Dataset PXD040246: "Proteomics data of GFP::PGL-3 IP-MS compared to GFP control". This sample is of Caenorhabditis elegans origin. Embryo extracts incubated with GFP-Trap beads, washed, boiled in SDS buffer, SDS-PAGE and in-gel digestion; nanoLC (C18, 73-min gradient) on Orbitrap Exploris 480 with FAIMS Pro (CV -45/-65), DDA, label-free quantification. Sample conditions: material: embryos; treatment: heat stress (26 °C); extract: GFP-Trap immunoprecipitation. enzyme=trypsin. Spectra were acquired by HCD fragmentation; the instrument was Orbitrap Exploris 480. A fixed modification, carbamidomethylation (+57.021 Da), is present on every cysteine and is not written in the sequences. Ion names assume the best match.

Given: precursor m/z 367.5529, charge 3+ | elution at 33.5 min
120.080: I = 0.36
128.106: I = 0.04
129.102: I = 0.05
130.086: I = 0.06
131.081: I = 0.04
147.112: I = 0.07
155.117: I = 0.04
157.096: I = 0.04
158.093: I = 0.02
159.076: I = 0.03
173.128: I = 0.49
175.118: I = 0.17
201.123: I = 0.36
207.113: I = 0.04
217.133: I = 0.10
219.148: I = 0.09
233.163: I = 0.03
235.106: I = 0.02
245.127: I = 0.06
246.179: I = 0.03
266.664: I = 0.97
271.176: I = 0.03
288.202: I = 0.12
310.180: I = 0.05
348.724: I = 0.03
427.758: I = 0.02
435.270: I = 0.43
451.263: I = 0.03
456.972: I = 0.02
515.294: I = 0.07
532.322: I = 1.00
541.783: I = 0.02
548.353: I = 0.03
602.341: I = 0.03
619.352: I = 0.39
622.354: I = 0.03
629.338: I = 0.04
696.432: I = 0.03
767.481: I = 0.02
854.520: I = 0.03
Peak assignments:
147.112: y1 +K
246.179: y2 +V
696.432: y6
348.724: y6^2+
767.481: y7 +A
854.520: y8 +S
427.758: y8^2+
129.102: y1-18
130.086: y1-17
219.148: a2
120.080: immonium F
Sequence: VFSASHLLVK (probable)
Calculated monoisotopic mass: 1099.6390 Da; Mass error: -1.9 ppm; Source protein: Fungal_trans domain-containing protein (CELE_T02E1.2, O02293); Species: Caenorhabditis elegans; Neutral mass: 1099.637 Da; Residues whose order the peaks leave open: V1-F2, S5-L8